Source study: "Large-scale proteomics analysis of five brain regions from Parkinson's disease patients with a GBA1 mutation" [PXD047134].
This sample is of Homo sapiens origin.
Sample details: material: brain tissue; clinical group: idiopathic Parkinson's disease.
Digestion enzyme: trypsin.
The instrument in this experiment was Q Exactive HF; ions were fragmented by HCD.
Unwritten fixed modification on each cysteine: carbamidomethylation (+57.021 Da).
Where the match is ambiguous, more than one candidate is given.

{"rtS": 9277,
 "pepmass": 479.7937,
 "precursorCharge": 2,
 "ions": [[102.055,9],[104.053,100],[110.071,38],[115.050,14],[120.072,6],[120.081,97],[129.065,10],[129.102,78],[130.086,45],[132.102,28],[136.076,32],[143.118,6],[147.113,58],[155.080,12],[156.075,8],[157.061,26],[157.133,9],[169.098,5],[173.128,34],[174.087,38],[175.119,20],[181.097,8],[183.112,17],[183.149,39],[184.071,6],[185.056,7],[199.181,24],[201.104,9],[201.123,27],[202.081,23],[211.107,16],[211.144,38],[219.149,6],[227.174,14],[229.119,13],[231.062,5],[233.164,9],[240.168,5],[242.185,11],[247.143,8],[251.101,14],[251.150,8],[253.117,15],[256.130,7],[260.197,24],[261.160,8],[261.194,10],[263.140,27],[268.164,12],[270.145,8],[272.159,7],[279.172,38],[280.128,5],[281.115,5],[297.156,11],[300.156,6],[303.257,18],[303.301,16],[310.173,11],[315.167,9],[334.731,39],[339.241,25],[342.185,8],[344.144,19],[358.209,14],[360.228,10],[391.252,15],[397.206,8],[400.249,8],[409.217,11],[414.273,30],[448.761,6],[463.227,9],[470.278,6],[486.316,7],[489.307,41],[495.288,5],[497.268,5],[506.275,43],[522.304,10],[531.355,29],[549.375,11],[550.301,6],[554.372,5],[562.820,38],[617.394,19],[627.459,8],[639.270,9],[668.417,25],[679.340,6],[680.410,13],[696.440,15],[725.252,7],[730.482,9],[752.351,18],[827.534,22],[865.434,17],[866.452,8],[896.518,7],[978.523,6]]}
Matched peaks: y1 +L at 132.102, y2 +F at 279.172, y4 +PI at 489.307, y5 +K at 617.394, y6 +L at 730.482, y7 +P at 827.534, y7++ at 414.273, b3 +MPL at 342.185, b4 +K at 470.278, b6 +PI at 680.410, y2-H2O at 261.160, b5-NH3 at 550.301, a2 at 201.104, internal-PLK at 339.241, internal-PIF at 358.209, internal-PLKPI at 549.375, internal-PLKPIF at 696.440, M immonium at 104.053, F immonium at 120.081
Putative peptide: MPLKPIFL, 99%
Molecular formula: C48H79N9O9S
Explained intensity: 27%
From protein: Brefeldin A-inhibited guanine nucleotide-exchange protein 3 (ARFGEF3, Q5TH69)
Location: 1408-1415
Organism: Homo sapiens
Measured neutral mass: 957.573 Da
Peptide ends: one end was not made by the enzyme
Order taken from the database: P5-I6